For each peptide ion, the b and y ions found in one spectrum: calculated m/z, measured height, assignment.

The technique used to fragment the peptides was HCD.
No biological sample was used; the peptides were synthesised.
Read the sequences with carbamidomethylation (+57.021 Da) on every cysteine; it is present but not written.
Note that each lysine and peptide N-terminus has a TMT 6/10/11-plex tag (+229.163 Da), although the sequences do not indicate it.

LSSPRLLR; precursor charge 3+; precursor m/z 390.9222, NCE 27
175.12 73 y1+
201.15 6 y3++
288.20 30 y2+
327.72 30 y5++
343.25 25 b1+
371.24 68 y6++
385.74 90 b5++
401.29 70 y3+
414.76 38 y7++
430.29 68 b2+
498.82 100 b7++
517.32 93 b3+

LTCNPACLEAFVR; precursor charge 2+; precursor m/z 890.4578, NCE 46
175.12 82 y1+
274.19 10 y2+
343.25 60 b1+
421.26 8 y3+
444.30 31 b2+
492.29 40 y4+
604.33 30 b3+
718.38 100 b4+
734.42 6 y6+
815.43 8 b5+
886.47 21 b6+
894.45 6 y7+
965.49 3 y8+
1046.50 9 b7+
1062.54 13 y9+
1159.58 4 b8+
1176.58 2 y10+
1288.62 2 b9+
1336.61 2 y11+
1437.66 2 y12+

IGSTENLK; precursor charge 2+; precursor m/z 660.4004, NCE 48
343.25 83 b1+
376.28 100 y1+
400.28 45 b2+
487.31 39 b3+
489.28 2 y7++
489.36 32 y2+
588.36 18 b4+
603.40 22 y3+
717.40 27 b5+
732.45 6 y4+
831.44 28 b6+
944.53 4 b7+
977.55 10 y7+

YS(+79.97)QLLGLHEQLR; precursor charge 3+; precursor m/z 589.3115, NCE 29
175.12 19 y1+
288.20 6 y2+
341.69 100 y5++
393.23 4 b1+
398.23 19 y6++
416.26 19 y3+
426.74 63 y7++
483.28 45 y8++
539.82 8 y9++
545.30 63 y4+
560.23 5 b2+
603.85 8 y10++
611.32 13 b8++
675.84 5 b9++
682.36 67 y5+
688.29 25 b3+
739.87 5 b10++
795.45 11 y6+
801.37 49 b4+
852.47 70 y7+
914.46 10 b5+
965.55 14 y8+
971.48 16 b6+
1084.56 11 b7+

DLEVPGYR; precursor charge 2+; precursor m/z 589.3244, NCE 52
175.12 54 y1+
338.18 4 y2+
345.20 100 b1+
395.20 3 y3+
458.28 40 b2+
492.26 18 y4+
587.32 60 b3+
591.32 9 y5+
686.39 6 b4+
833.45 3 y7+

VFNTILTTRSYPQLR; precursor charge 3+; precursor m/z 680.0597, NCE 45
175.12 100 y1+
257.16 2 y4++
288.20 11 y2+
329.24 61 b1+
382.21 3 y6++
416.26 3 y3+
476.31 38 b2+
510.78 2 y8++
513.31 26 y4+
561.31 2 y9++
590.35 61 b3+
638.38 7 b9++
676.38 10 y5+
681.90 4 b10++
691.40 48 b4+
763.41 18 y6+
781.94 2 y13++
804.48 13 b5+
855.47 3 y14++
917.57 4 b6+
919.51 7 y7+
932.53 1 b14++

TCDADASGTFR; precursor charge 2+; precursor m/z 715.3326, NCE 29
175.12 17 y1+
322.19 2 y2+
331.22 10 b1+
423.24 1 y3+
491.25 5 b2+
567.29 2 y5+
606.28 57 b3+
638.33 100 y6+
677.31 5 b4+
753.35 4 y7+
792.34 97 b5+
824.39 54 y8+
863.38 7 b6+
939.42 5 y9+
950.41 8 b7+
1007.43 7 b8+
1099.45 14 y10+
1108.48 12 b9+
1255.55 9 b10+

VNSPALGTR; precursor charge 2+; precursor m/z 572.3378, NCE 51
175.12 100 y1+
276.17 9 y2+
329.24 49 b1+
333.19 11 y3+
443.28 61 b2+
446.27 8 y4+
517.31 6 y5+
530.31 89 b3+
614.36 17 y6+
627.37 9 b4+
698.40 32 b5+
701.39 8 y7+
811.49 2 b6+
815.44 7 y8+

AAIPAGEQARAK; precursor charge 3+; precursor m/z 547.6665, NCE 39
301.21 27 b1+
302.21 7 y3++
337.73 3 y4++
372.24 57 b2+
376.28 22 y1+
401.76 27 y5++
447.31 31 y2+
466.28 2 y6++
485.33 86 b3+
530.31 5 y8++
578.84 100 y9++
597.84 10 b10++
635.38 19 y10++
653.42 10 b5+
670.90 20 y11++
710.44 13 b6+
839.48 14 b7+
988.57 3 y7+
1156.66 30 y9+

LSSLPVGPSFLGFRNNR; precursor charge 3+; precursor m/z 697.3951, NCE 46
175.12 24 y1+
289.16 5 y2+
343.25 27 b1+
353.69 1 y5++
382.20 1 y6++
403.20 10 y3+
430.29 33 b2+
438.74 1 y7++
517.32 100 b3+
559.31 1 y4+
604.32 4 y10++
630.40 74 b4+
632.83 4 y11++
682.37 2 y12++
727.46 5 b5+
730.89 6 y13++
763.40 3 y6+
826.52 6 b6+
874.47 2 y16++
883.55 5 b7+
1207.63 2 y10+

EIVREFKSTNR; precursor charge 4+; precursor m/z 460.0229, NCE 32
175.12 50 y1+
359.21 50 b1+
454.28 50 b7+++
472.30 100 b2+
477.24 25 y4+
483.29 25 b8+++
491.29 50 y6++
493.63 50 y10+++
516.98 25 b9+++
554.99 100 b10+++
555.81 75 y7++
571.37 50 b3+